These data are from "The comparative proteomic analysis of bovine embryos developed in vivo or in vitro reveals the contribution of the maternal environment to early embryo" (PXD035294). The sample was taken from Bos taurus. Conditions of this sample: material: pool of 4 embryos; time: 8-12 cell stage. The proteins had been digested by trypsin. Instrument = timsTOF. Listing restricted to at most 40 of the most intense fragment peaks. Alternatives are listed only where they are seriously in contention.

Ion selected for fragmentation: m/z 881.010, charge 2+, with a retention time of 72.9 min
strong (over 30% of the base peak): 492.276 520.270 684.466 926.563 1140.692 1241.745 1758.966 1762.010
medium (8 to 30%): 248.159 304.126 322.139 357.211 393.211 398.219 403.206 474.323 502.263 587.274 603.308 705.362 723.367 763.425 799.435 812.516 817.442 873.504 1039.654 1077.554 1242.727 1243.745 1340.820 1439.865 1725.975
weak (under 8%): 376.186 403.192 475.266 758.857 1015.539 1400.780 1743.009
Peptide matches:
* YGTVVTTLNQPLLITK (confident, 99%)
Chemical formula: C81H137N19O24 | Matched intensity: 63% | Backbone bonds with an ion: 11 of 15 | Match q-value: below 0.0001 | Protein: PIWIL3 (PIWIL3, E1B838) | Location: 376-391 | Species: Bos taurus
Identified fragments: 248.16 -> y2 | 304.13 -> b3-H2O | 322.14 -> b3 | 357.21 -> internal GTVV | 403.19 -> b4-H2O | 474.32 -> y4 | 492.28 -> a5 | 502.26 -> b5-H2O | 520.27 -> b5 | 603.31 -> b6-H2O | 684.47 -> y6 | 812.52 -> y7 | 817.44 -> b8-H2O | 926.56 -> y8 | 1039.65 -> y9 | 1077.55 -> b10 | 1140.69 -> y10 | 1241.75 -> y11 | 1340.82 -> y12 | 1400.78 -> b13 | 1439.87 -> y13